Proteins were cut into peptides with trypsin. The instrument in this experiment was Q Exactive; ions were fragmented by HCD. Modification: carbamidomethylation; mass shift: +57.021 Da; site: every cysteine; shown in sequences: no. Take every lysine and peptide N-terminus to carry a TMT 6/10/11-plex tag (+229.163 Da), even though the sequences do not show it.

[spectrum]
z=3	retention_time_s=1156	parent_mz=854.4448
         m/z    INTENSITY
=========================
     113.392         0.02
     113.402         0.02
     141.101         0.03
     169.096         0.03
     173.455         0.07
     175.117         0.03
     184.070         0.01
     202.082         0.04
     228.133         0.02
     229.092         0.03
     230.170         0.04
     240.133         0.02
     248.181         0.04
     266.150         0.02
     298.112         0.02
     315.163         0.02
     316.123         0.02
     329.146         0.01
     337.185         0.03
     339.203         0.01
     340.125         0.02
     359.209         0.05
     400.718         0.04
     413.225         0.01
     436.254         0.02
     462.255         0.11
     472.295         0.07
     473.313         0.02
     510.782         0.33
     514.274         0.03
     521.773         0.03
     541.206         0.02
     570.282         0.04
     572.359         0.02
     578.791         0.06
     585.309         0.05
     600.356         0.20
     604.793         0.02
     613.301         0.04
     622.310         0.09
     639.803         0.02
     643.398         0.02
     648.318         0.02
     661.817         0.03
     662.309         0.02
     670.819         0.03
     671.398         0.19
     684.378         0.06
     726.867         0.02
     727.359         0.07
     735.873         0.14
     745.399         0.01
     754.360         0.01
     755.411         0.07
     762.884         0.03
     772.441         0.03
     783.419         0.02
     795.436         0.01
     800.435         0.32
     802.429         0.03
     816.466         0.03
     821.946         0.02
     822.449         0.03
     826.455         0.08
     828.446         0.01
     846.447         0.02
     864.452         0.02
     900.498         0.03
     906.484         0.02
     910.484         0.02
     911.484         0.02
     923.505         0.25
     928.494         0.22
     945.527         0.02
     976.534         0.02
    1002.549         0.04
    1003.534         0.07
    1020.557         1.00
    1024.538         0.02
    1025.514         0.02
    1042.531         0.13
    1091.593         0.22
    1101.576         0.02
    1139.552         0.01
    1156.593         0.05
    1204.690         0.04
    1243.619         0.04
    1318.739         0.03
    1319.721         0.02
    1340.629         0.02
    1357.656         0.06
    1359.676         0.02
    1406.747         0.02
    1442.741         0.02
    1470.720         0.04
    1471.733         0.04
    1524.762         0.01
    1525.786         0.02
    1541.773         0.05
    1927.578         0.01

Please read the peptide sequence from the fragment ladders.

The uncharged mass of the precursor at m/z 854.4448 (3+) is 2560.313 Da.

The y series goes from the C-terminus, and its starting value is water plus a proton (19.018):
y1 175.117: +156.099 = R
y3 413.225: +238.108 = a gap that may be H + T (this step gives no order)
y4 514.274: +101.049 = T
y5 585.309: +71.035 = A
y6 684.378: +99.069 = V
y7 755.411: +71.033 = A
y8 826.455: +71.044 = A
y9 923.505: +97.050 = P
y10 1020.557: +97.052 = P
y11 1091.593: +71.036 = A
y12 1204.690: +113.097 = L/I
y13 1318.739: +114.049 = N
Spacing between the final y ion and MH+: 1242.58 = a stretch that the mass alone does not identify

Take a proton (1.007) as the start and read the b series from the N-terminus:
b1 359.209: +358.202 = E with the terminal +229.16
b2 472.295: +113.086 = L/I
b3 600.356: +128.061 = Q
b4 671.398: +71.042 = A
b5 800.435: +129.037 = E
b6 928.494: +128.059 = Q
b7 1042.531: +114.037 = N
b8 1156.593: +114.062 = N
b9 1243.619: +87.026 = S
b10 1357.656: +114.037 = N
b11 1470.720: +113.064 = L/I
b12 1541.773: +71.053 = A

The steps fix ELQAEQNNSNLAPPAAVAT[gap 238.108]R, where a mass stands for residues that they leave open. Leu and Ile weigh the same, so both are written L.

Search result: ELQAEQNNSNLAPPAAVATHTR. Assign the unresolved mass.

HT accounts for the 238.108 gap (calc. 238.107).
Total: 2560.320 Da calculated, 2560.313 Da from the precursor.

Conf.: 99%
Explained peaks: y1 (175.12), y3 (413.23), y4 (514.27), y5 (585.31), y6 (684.38), y7 (755.41), y8 (826.46), y9 (923.51), y9^2+ (462.26), y10 (1020.56), y10^2+ (510.78), y11 (1091.59), y12 (1204.69), y13 (1318.74), b1 (359.21), b2 (472.30), b3 (600.36), b4 (671.40), b5 (800.44), b6 (928.49), b7 (1042.53), b8 (1156.59), b9 (1243.62), b10 (1357.66), b11 (1470.72), b12 (1541.77), y9-NH3 (906.48), y10-H2O (1002.55), y10-NH3 (1003.53), b5-NH3 (783.42), b6-H2O (910.48), b7-H2O (1024.54), b7-NH3 (1025.51), b8-NH3 (1139.55), b10-NH3 (1340.63), b12-NH3 (1524.76), a3 (572.36), a4 (643.40), a5 (772.44), a6 (900.50), a11 (1442.74), internal AP-CO (141.10), internal AP (169.10), internal NS-H2O (184.07), internal NS (202.08), internal NL (228.13), internal NN (229.09), internal PAA (240.13), internal APP (266.15), internal NNS-H2O (298.11), internal SNL (315.16), internal NNS (316.12), internal QAE (329.15), internal APPA (337.19), internal PAAV (339.20), internal PPAAV (436.25), intact tag (230.17), b6-H2O isotope (911.48), b11 isotope (1471.73)